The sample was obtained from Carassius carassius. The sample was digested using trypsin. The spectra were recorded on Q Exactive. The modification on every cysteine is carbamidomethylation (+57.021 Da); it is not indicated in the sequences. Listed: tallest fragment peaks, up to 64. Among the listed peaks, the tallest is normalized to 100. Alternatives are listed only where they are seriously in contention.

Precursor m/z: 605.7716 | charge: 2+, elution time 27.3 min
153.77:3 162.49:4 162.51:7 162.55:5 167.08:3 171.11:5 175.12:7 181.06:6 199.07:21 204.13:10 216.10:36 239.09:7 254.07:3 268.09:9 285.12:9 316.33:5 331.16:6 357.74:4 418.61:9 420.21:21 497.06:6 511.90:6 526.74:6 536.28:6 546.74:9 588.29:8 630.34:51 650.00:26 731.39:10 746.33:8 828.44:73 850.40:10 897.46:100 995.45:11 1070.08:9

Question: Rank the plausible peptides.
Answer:
#1 SQS[Phospho]PTPLSEGK (confidence 99%)

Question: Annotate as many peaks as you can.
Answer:
- 199.07: b2-17
- 204.13: y2
- 216.10: b2
- 285.12: b3-98
- 420.21: y4
- 630.34: y6
- 731.39: y7
- 828.44: y8
- 897.46: y9-98
- 995.45: y9

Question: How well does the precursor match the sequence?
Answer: Compared with the calculated m/z (605.7712), the error amounts to +0.7 ppm.

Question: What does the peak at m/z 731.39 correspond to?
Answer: m/z 731.39 corresponds to y7, i.e. the last 7 residues (TPLSEGK), charge 1+.